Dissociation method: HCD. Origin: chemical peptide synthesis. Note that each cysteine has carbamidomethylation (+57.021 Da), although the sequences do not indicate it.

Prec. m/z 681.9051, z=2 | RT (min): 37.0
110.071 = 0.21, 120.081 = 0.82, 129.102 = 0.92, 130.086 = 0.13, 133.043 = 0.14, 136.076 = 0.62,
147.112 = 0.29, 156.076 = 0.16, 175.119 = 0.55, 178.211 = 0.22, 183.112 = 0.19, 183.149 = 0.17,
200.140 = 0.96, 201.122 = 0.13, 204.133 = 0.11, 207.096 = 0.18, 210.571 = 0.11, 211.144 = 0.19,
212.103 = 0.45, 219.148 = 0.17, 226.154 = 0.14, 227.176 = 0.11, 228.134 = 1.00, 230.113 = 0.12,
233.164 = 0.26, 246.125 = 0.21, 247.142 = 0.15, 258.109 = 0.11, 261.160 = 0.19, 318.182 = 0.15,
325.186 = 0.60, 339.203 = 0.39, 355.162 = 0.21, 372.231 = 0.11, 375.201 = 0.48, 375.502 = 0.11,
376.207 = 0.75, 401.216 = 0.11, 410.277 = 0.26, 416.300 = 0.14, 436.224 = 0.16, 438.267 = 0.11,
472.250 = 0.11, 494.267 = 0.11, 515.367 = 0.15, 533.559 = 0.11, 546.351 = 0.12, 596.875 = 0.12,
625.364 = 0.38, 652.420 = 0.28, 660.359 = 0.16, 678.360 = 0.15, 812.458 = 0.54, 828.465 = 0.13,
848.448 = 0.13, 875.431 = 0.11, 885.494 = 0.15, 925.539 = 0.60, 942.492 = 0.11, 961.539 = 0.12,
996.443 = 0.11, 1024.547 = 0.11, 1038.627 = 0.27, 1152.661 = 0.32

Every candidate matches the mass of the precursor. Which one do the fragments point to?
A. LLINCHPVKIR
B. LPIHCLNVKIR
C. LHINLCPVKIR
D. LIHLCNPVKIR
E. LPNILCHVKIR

Choose E, LPNILCHVKIR. Matching b and y ions: 7 for A, 7 for B, 6 for C, 7 for D and 13 for E.

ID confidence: 99%
Annotated peaks:
110.07 Imm-H
133.04 Imm-C(cam)
175.12 y1+
183.15 a2+
211.14 b2+
325.19 b3+
410.28 a4+
416.30 y3+
438.27 b4+
515.37 y4+
625.36 y10++
652.42 y5+
812.46 y6+
848.45 b7+
925.54 y7+
1038.63 y8+
1152.66 y9+